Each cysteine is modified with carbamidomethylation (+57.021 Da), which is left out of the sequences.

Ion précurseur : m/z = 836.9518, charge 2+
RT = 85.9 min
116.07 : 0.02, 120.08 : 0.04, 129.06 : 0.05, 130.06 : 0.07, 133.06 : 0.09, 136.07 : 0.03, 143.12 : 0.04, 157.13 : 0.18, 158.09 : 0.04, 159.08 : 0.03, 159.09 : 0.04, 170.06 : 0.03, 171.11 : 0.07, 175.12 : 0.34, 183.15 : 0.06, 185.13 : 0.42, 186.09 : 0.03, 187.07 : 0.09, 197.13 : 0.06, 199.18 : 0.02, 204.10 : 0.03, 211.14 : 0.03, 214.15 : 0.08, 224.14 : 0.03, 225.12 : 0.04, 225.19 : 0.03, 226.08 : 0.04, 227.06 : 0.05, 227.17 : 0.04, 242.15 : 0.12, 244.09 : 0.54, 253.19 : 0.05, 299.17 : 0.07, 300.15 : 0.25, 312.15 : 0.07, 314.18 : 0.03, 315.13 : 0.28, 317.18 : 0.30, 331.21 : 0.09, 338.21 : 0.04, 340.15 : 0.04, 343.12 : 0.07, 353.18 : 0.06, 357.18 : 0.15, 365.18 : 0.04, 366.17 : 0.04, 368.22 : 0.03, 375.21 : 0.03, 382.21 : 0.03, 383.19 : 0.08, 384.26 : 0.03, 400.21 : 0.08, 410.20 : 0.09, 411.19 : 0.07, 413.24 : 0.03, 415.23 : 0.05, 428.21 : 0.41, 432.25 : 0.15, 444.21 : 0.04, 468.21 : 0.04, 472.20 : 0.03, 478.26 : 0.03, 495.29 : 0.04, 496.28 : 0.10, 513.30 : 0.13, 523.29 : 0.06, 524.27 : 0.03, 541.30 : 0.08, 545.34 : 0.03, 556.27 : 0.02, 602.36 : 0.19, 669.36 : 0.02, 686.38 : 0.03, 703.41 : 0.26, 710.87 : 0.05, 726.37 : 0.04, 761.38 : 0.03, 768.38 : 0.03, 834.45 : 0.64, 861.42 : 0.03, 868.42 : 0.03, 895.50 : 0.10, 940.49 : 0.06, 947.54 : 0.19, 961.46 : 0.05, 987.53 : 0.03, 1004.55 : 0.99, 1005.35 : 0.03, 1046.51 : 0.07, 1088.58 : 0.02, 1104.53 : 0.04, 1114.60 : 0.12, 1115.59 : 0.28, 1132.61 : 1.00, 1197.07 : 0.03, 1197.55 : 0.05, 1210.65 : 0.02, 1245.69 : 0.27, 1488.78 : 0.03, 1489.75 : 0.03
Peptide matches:
1. LADQIQGIMTGITGVR (very strong)
Elemental formula: C71H125N21O23S
Calculated monoisotopic mass: 1671.8978 Da
Mass error: -5.2 ppm
Matched intensity: 75%
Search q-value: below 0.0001
Protein match: Cation efflux system protein CzcA (czcA, A0A0K2GDU9)
Position in protein: 696-711
Order not shown by the fragments: L1-A2, G14-V15
Ion assignments: internal GI-CO 143.12; a2 157.13; y1-NH3 158.09; internal TG 159.08; internal GI 171.11; y1 175.12; b2 185.13; internal QG 186.09; internal AD 187.07; internal QI-CO 214.15; internal QI 242.15; internal DQ 244.09; internal IQG 299.17; b3 300.15; y3-NH3 314.18; internal ADQ 315.13; y3 331.21; internal DQI 357.18; a4 400.21; b4-H2O 410.20; b4-NH3 411.19; y4-NH3 415.23; b4 428.21; y4 432.25; a5 513.30; b5-H2O 523.29; b5-NH3 524.27; b5 541.30; y5 545.34; y6 602.36; b6 669.36; y7-NH3 686.38; y7 703.41; b7 726.37; y8 834.45; y9 947.54; y10 1004.55; y11-H2O 1114.60; y11-NH3 1115.59; y11 1132.61; y12 1245.69; y14 1488.78

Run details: The material is from Nitrospira moscoviensis. Experimental condition: run type: fraction series; strain: M-1; genome: NZ_CP011801.1; material: cells; medium: NOB mineral salts medium with nitrite; setting: membrane bioreactor, steady state; extract: soluble protein fraction, high pH reversed-phase fractionated; fraction: high pH fraction 8. The peptides come from proteins digested with trypsin. MS/MS acquired on Q Exactive.